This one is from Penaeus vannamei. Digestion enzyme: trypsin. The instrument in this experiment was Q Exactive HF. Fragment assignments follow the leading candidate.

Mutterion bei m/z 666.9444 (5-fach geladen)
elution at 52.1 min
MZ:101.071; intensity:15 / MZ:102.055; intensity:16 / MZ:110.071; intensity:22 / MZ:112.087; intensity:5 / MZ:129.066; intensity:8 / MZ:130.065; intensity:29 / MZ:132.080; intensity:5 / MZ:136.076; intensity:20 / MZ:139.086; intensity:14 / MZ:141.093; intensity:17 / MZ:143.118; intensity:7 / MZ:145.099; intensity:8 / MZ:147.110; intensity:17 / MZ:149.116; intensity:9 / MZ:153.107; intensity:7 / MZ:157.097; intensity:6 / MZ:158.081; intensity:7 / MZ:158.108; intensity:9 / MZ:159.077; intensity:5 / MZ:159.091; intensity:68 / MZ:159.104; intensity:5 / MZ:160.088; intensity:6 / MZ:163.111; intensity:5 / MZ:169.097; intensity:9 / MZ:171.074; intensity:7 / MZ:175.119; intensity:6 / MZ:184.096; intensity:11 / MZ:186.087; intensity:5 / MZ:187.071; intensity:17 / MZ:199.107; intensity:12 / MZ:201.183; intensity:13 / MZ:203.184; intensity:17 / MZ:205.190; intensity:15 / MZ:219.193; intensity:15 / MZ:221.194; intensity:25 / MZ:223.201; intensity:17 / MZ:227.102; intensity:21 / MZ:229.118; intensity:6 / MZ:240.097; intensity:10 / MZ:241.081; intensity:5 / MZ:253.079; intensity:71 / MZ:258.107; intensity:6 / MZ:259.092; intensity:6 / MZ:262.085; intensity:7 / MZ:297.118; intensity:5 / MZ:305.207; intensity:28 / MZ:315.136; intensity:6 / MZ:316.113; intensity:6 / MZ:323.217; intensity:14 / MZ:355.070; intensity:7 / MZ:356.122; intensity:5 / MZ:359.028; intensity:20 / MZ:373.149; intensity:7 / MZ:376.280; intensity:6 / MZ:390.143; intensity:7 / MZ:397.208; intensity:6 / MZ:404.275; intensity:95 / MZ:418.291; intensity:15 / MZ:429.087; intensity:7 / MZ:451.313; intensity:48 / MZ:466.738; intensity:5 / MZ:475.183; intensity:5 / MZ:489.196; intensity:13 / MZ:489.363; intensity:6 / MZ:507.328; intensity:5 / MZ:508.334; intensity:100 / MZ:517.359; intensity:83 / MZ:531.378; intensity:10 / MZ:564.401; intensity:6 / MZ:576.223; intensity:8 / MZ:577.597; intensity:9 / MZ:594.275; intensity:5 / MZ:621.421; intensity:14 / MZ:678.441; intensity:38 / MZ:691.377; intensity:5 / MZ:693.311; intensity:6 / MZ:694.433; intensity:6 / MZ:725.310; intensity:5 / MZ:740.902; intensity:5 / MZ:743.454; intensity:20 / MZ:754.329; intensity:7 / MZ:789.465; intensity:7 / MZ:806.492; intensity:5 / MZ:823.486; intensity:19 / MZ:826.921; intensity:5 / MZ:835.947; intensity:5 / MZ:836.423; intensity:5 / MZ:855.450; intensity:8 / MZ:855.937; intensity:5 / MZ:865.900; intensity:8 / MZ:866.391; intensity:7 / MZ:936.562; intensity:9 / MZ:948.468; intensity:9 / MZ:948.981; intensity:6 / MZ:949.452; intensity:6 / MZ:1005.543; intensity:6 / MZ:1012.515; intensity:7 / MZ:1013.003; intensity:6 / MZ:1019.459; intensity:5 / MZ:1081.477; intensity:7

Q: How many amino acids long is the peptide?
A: 25 residues in total.

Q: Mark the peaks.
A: 451.31 -> y1, 508.33 -> y2, 621.42 -> y3, 678.44 -> y4, 806.49 -> y5, 404.28 -> b1, 517.36 -> b2, 743.45 -> b4, 1005.54 -> b6, 691.38 -> b10++, 740.90 -> b11++, 826.92 -> b13++, 855.45 -> b14++, 948.47 -> b15++, 1012.52 -> b16++, 789.47 -> y5-NH3, 376.28 -> a1, 489.36 -> a2, 157.10 -> int(VG), 169.10 -> int(AP), 186.09 -> int(QG), 187.07 -> int(DA), 199.11 -> int(PE-CO), 227.10 -> int(PE), 240.10 -> int(EQ-H2O), 241.08 -> int(EE-H2O), 258.11 -> int(EQ), 259.09 -> int(EE), 316.11 -> int(GEE), 373.15 -> int(WGE), 489.20 -> int(PEFD), 101.07 -> immonium Q, 102.06 -> immonium E, 110.07 -> immonium H, 159.09 -> immonium W, 305.21 -> intact tag

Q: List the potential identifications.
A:
1) (+304.21)-VLPEFDAPAHVGN(+0.98)GWQWGEEQGLGK(+304.21) - 95%

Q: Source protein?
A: Beta-hexosaminidase (C4P6W6), residues 300 to 324.